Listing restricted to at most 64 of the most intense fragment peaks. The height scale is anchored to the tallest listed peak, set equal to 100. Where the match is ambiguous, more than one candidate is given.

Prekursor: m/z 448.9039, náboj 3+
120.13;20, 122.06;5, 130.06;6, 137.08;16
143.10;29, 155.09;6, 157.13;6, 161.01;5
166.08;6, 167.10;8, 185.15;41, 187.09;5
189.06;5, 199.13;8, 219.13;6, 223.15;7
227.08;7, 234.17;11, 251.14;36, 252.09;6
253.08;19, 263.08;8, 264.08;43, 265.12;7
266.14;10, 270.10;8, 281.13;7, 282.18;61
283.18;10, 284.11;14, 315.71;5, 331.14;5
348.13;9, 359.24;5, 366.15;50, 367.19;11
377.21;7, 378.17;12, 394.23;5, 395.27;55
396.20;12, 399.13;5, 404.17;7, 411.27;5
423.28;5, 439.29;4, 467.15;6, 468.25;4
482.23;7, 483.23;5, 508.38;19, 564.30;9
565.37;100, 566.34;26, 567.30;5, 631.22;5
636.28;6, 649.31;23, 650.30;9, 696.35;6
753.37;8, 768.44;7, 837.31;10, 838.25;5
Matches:
1) LHDPEGMGIIPR[Label:13C(6)15N(4)], probability 99%
PTMs: a heavy SILAC label on R12 | Precursor error: +0.3 ppm | Matched intensity: 65% | Bond coverage: 9 of 11 | Source protein: Kinesin-1 heavy chain (KIF5B, P33176) | Protein's organism: Homo sapiens | Neutral mass: 1343.690 Da | Order not fixed by the main ion series: L1-H2, P4-E5
Assigned peaks:
- y(1)-H2O, 167.10
- y(1), 185.15
- a(2), 223.15
- b(2)-NH3, 234.17
- b(2), 251.14
- y(2)-H2O, 264.08
- y(2), 282.18
- b(3)-H2O, 348.13
- b(3), 366.15
- b(3) 13C, 367.19
- y(3)-NH3, 378.17
- y(3), 395.27
- y(3) 13C, 396.20
- y(4), 508.38
- a(5), 564.30
- y(5), 565.37
- y(5) 13C, 566.34
- b(6), 649.31
- b(6) 13C, 650.30
- y(6), 696.35
- y(7), 753.37
- b(8), 837.31
- b(8) 13C, 838.25

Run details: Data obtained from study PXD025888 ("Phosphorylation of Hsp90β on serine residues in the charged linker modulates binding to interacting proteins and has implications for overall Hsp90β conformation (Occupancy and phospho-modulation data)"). Organism of origin: Homo sapiens. The instrument in this experiment was Orbitrap Fusion. Fragment tolerance: 0.5 m/z.